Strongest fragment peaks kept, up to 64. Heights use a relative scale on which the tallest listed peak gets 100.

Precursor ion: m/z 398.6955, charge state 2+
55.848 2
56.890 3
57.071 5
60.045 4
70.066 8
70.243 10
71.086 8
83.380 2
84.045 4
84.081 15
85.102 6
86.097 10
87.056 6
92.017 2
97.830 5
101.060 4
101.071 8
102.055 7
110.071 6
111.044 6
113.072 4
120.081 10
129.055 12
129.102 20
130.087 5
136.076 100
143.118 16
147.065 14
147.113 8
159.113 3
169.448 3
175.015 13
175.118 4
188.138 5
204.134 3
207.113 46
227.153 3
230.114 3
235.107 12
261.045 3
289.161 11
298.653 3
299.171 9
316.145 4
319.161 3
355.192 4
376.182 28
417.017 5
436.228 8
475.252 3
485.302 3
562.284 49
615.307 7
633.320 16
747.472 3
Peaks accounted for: 147.113 -> y1 | 319.161 -> y2 | 376.182 -> y3 | 475.252 -> y4 | 562.284 -> y5 | 633.320 -> y6 | 235.107 -> b2 | 129.102 -> y1-H2O | 130.087 -> y1-NH3 | 615.307 -> y6-H2O | 207.113 -> a2 | 60.045 -> imm S | 84.081 -> imm K-NH3 | 136.076 -> imm Y
Interpretation: YASVGD[Carbamidomethyl]K (more likely than not)
Precursor neutral mass: 795.376 Da

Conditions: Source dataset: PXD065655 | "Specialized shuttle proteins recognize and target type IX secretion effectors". The sample was sourced from Flavobacterium johnsoniae. Sample conditions: strain: CJ1827 (streptomycin-resistant derivative of ATCC 17061); material: cell lysate; medium: Casitone Yeast Extract (CYE); extract: anti-GFP co-immunoprecipitation after DSSO cross-linking. Protease used: trypsin. The peptides were measured on Q Exactive Plus. Processing: isotope clusters collapsed and converted to charge 1; other peaks left as measured.